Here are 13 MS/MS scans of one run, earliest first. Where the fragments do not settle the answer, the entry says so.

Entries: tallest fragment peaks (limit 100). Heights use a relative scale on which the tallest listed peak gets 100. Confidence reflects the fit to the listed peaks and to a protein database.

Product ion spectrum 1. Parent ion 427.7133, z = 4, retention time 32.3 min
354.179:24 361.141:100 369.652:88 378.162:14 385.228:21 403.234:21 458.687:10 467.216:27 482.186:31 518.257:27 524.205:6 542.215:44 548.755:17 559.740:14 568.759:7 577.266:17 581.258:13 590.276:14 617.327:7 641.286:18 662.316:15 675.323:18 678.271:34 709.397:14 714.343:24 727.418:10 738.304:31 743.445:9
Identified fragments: y3 +EVR 403.234, y4 +D(al) 542.215, y5 +V 641.286, y6(2+) +N 378.162, b4 354.179, y4-H2O 524.205, y6-NH3 738.304, y6-NH3(2+) 369.652
Putative peptide: AQPGLTATNVNVDEVR + an aluminium ion in place of three protons (+23.958 Da) (site open)
Probability: 40%

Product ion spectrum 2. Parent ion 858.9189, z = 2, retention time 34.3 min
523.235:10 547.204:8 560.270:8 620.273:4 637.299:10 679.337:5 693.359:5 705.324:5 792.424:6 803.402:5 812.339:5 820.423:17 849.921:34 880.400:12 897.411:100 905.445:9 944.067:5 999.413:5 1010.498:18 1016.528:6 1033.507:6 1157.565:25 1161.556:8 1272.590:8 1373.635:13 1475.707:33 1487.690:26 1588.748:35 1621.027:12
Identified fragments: y6 637.299, y8 +PY 897.411, y9 +L 1010.498, y10 +F 1157.565, y11 +D 1272.590, y12 +T 1373.635, y13 +N 1487.690, y14 +T 1588.748, b5 560.270, b7 +FL 820.423, y6-NH3 620.273, y8-NH3 880.400, b7-NH3 803.402, a7 792.424, precursor-H2O(2+) 849.921
Putative peptide: KTNTDFLPYNGDGFK
Probability: 99%
Precursor error: +4.5 ppm | Protein match: Oxygen-evolving enhancer protein 2-1, chloroplastic (PSBP1, Q42029) | Order not shown by the fragments: P8-Y9, N10-K15

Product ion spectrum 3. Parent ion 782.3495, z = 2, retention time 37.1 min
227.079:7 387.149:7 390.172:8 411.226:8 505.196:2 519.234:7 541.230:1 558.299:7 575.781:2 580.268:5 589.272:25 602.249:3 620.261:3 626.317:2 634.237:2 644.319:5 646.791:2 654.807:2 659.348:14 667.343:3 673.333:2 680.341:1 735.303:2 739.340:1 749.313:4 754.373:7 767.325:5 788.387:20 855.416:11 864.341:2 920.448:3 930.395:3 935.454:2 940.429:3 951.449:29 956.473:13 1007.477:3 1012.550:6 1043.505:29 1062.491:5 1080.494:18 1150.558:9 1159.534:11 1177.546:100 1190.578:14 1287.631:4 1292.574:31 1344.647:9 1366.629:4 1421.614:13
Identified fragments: y3 +YTK 411.226, y4 +F 558.299, y5 +T 659.348, y6 +E 788.387, y7 +F 935.454, y9 +P(ox)E 1177.546, y9(2+) 589.272, y10 +D 1292.574, y10(2+) 646.791, y11 +E 1421.614, b4 387.149, y9-H2O 1159.534, y9-H2O(2+) 580.268, internal DP(ox)EF 505.196, internal ETFY 541.230, internal P(ox)EFET 620.261, internal P(ox)EFETF 767.325
Putative peptide: AAEDP(ox)EFETFYTK
Probability: 35%

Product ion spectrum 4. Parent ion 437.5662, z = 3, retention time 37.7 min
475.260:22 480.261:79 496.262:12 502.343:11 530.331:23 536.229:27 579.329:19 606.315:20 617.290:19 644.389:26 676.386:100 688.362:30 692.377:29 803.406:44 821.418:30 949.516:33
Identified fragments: y3 +WFK 480.261, y4 +V 579.329, y5 +P(ox) 692.377, y6 +E 821.418, y7 +K 949.516, y7(2+) 475.260, y9(2+) +DF 606.315, y6-H2O 803.406
Putative peptide: VDFKEP(ox)VWFK
Probability: 65%
Also possible: VDFKEPVW(ox)FK, probability 5%
Localization is not certain.

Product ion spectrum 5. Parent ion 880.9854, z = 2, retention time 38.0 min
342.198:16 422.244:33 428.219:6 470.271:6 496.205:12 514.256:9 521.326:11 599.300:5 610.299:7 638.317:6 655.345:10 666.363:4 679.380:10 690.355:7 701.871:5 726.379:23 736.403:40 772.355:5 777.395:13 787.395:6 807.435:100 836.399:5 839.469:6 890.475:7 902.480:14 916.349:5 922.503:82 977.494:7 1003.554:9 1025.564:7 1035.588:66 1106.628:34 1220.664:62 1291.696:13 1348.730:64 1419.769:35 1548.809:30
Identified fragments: y3 +FQK 422.244, y6 +INS 736.403, y8 +SV 922.503, y9 +L 1035.588, y10 +A 1106.628, b6 655.345, b7 +A 726.379, b8 +L 839.469, b10 +SV 1025.564, b6-NH3 638.317
Putative peptide: DVK(fo)INGALSVINSFQK
Probability: 40%

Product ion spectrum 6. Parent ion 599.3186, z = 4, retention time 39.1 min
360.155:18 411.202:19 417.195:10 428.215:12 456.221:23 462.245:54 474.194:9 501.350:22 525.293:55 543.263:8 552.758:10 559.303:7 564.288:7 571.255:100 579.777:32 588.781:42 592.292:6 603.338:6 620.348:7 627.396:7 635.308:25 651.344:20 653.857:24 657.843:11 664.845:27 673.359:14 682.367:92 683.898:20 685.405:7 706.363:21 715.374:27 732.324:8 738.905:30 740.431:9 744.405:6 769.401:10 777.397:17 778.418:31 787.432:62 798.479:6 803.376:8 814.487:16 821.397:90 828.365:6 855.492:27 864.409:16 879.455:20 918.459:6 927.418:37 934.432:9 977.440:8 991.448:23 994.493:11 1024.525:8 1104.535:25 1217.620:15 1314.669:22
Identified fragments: y8 855.492, y9 +D(al) 994.493, y12(2+) +LAK 653.857, y13(2+) +G 682.367, y14(2+) +L 738.905, y15(2+) +P 787.432, y15(3+) 525.293, y21(3+) 715.374, b5 462.245, b6 +P 559.303, b7 +F 706.363, b8 +D 821.397, b8(2+) 411.202, b9 +P 918.459, y7-H2O 740.431, y9-NH3 977.440, y13-H2O(2+) 673.359, y15-H2O(2+) 778.418, b8-H2O 803.376, internal PFD 360.155, internal PGGPFD 571.255
Putative peptide: LHPGGPFDPLGLAKDPEQGALLK + an aluminium ion in place of three protons (+23.958 Da) (site open)
Probability: 40%

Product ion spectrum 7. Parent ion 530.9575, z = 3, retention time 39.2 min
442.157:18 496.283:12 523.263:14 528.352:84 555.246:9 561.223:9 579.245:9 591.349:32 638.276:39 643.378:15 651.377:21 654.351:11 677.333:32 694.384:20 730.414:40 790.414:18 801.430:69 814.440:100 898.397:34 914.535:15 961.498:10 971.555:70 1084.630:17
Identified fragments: y4 528.352, y5 +D 643.378, y6 +S 730.414, y8 +LA 914.535, y9 +G 971.555, y10 +L 1084.630, y11(2+) +P 591.349, b6 677.333, b7 +L 790.414
Putative peptide: FFDPLGLASDPVK(cam)K
Probability: 65%
Also possible: FFDPLGLASDPVKK(cam), probability 5%
Localization is not certain.

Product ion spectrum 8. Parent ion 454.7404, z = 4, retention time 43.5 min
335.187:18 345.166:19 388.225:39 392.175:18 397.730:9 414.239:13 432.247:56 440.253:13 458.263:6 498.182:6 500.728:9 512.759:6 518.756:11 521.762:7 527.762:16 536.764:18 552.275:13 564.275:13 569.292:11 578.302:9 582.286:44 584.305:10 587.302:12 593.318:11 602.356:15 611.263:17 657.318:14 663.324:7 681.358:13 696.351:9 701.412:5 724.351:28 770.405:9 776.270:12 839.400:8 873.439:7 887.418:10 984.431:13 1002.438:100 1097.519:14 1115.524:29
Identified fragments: y4 432.247, y6 +GI 602.356, y7 +V 701.412, b5 458.263, b6 +E(al) 611.263, b7 +L 724.351, b8 +Y 887.418, b9 +D 1002.438, b10 +I 1115.524, y4-H2O 414.239, b5-H2O 440.253, b9-H2O 984.431, b10-H2O 1097.519, a7 696.351
Putative peptide: LLSSGELYDIVGIPTSK plus an aluminium ion in place of three protons (+23.958 Da), site not determined
Probability: 90%

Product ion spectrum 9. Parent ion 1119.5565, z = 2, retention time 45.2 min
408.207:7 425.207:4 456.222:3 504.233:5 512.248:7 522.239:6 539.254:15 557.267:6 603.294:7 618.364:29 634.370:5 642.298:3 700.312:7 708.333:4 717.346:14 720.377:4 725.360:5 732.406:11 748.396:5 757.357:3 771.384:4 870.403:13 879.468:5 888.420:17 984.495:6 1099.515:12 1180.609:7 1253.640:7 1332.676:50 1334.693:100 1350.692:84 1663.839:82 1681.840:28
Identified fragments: y6 618.364, y7 +N 732.406, y8 +F 879.468, y12 1253.640, y13 +P 1350.692, y16 +PAY 1681.840, b7 557.267, b9 +PA 725.360, b10 +Y 888.420, b13 +PGG 1099.515, b7-H2O 539.254, b9-NH3 708.333, b10-H2O 870.403, internal P(ox)FFN 522.239
Putative peptide: GLAGSGNPAYPGGP(ox)FFNPLGFGK
Probability: 20%
Also possible: GLAGSGNPAYP(ox)GGPFFNPLGFGK, probability 15%
Localization is not certain.

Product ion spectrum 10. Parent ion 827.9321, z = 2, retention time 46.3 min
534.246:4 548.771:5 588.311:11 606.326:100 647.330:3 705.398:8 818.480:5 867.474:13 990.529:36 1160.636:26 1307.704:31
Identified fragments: y5 606.326, y6 +V 705.398, y7 +L 818.480, y9 +GD 990.529, y11 +GL 1160.636, y12 +F 1307.704, y5-H2O 588.311, b6-H2O 647.330
Putative peptide: SLM(ox)FGLGDLVPFTNK
Probability: 90%
Precursor error: +3.6 ppm | Order not shown by the fragments: S1-M3, G5-L6, G7-D8, P11-K15

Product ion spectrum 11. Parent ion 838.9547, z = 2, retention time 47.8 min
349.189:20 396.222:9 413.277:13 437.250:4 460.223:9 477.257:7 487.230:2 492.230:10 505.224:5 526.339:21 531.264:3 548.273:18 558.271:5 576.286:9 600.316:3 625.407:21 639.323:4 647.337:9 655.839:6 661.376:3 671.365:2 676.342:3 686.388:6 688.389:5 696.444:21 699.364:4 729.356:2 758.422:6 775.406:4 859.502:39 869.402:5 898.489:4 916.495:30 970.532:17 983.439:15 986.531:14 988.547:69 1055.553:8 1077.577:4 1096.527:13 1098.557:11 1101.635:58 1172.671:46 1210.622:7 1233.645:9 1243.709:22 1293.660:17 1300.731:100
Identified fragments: y4 526.339, y5 +V 625.407, y6 +A 696.444, y7 +Y 859.502, y8 +E 988.547, y9 +I 1101.635, y10 +A 1172.671, y11 +A 1243.709, y12 +G 1300.731, b7 576.286, y3-NH3 396.222, y8-H2O 970.532, b6-H2O 487.230, b7-H2O 558.271, internal AVLH(ox) 437.250
Putative peptide: YGGVGAAIEYAVLH(ox)LK
Probability: 45%

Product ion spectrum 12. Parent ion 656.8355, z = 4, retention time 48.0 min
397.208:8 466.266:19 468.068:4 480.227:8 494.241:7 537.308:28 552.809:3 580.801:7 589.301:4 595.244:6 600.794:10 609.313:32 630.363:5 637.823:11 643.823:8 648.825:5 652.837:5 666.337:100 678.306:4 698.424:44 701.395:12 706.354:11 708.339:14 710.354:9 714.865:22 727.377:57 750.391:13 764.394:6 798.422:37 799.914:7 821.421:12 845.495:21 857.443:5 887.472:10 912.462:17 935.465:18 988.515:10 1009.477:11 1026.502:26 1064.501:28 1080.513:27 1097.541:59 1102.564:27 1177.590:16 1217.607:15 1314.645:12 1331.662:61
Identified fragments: y4 466.266, y5 +A 537.308, y6 +W(kyn) 727.377, y7 +A 798.422, y8 +N 912.462, y9 +N 1026.502, y10 +A 1097.541, b4 397.208, b11 1217.607, b11(2+) 609.313, b12 +N 1331.662, b12(2+) 666.337, b13(2+) +P 714.865, b14(2+) +V 764.394, b15(2+) +A 799.914, y6-NH3 710.354, y9-NH3 1009.477, y10-NH3 1080.513, y17-H2O(2+) 935.465, b11-NH3(2+) 600.794, b12-NH3 1314.645, b13-NH3(2+) 706.354, internal AW(kyn)AF 480.227
Putative peptide: GPLENLLDHLDNPVANNAW(kyn)AFATK
Probability: 40%

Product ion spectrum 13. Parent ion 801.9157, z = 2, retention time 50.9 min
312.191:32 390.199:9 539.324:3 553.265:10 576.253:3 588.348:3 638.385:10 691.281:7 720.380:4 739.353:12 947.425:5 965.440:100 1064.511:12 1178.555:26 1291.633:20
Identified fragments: y4 390.199, y5 +Y 553.265, y6 +W 739.353, y8 +PE 965.440, y9 +V 1064.511, y10 +N 1178.555, y11 +I 1291.633, b3 +(fo)-IGI 312.191, b5 +IN 539.324, b6 +V 638.385, y8-H2O 947.425
Putative peptide: (fo)-IGIINVPEWYDAGK
Probability: 85%
Precursor error: +4.9 ppm | Order not shown by the fragments: I1-I3, P7-E8, D11-K14

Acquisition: The sample under study is from Arabidopsis thaliana. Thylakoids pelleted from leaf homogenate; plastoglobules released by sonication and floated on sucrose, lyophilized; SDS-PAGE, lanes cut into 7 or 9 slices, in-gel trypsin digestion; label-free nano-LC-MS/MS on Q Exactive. Sample conditions: strain: Col-0; time: 2.5 weeks growth; medium: soil, 16 hour photoperiod. Digestion of the proteins employed trypsin. Acquired on Q Exactive.